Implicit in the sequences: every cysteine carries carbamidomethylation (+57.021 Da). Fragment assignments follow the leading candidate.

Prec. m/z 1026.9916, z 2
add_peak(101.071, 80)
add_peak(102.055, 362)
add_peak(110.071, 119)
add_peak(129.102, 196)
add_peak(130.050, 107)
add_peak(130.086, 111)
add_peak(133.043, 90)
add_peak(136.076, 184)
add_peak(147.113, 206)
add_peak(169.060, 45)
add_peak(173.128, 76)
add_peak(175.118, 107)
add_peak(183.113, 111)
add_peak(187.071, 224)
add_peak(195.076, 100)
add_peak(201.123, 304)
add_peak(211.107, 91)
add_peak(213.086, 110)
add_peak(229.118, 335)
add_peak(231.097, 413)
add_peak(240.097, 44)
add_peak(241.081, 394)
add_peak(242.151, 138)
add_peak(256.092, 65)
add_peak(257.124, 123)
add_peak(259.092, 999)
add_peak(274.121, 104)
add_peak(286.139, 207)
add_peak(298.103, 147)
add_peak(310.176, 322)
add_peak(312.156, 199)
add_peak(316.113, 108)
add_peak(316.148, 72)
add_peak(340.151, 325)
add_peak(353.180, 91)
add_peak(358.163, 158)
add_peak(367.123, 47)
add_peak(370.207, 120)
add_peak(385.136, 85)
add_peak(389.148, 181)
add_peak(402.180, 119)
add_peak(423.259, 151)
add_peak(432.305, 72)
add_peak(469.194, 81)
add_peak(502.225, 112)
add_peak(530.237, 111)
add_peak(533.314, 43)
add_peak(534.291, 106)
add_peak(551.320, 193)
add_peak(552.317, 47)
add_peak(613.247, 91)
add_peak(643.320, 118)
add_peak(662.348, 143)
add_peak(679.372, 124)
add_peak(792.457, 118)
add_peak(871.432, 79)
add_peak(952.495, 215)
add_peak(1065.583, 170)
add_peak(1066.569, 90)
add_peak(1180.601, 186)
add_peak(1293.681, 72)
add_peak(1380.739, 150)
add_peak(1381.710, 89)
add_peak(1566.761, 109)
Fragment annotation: [(147.113, "y1"), (310.176, "y2"), (423.259, "y3"), (551.320, "y4"), (679.372, "y5"), (792.457, "y6"), (952.495, "y7"), (1065.583, "y8"), (1180.601, "y9"), (1293.681, "y10"), (1380.739, "y11"), (1566.761, "y13"), (259.092, "b2"), (358.163, "b3"), (129.102, "y1-H2O"), (130.086, "y1-NH3"), (534.291, "y4-NH3"), (662.348, "y5-NH3"), (241.081, "b2-H2O"), (340.151, "b3-H2O"), (469.194, "b4-H2O"), (102.055, "a1"), (231.097, "a2"), (169.060, "internal EG-H2O"), (173.128, "internal SL-CO"), (183.113, "internal SL-H2O"), (187.071, "internal EG"), (201.123, "internal SL"), (211.107, "internal EV-H2O"), (229.118, "internal EV"), (242.151, "internal LQ"), (257.124, "internal QQ"), (274.121, "internal LC"), (286.139, "internal VEG"), (298.103, "internal EGE-H2O"), (316.113, "internal EGE"), (316.148, "internal SLD"), (370.207, "internal LQQ"), (389.148, "internal DLC"), (402.180, "internal CLQ"), (530.237, "internal CLQQ"), (101.071, "imm. Q"), (133.043, "imm. C(cam)"), (136.076, "imm. Y")]
ID: EEVEGESLDLCLQQLYK
P(correct): 0.99
Modifications: only the fixed ones; Elemental formula: C88H141N21O33S; Backbone bonds with an ion: 14 of 16; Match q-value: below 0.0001; Taxon: Mus musculus; Precursor neutral mass: 2051.969 Da

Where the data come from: The sample comes from Mus musculus. Recorded for this sample: strain: C57BL/6J; material: hippocampus; time: 7 days after status epilepticus induction. Digested with trypsin. The mass spectrometer used for acquisition was Q Exactive.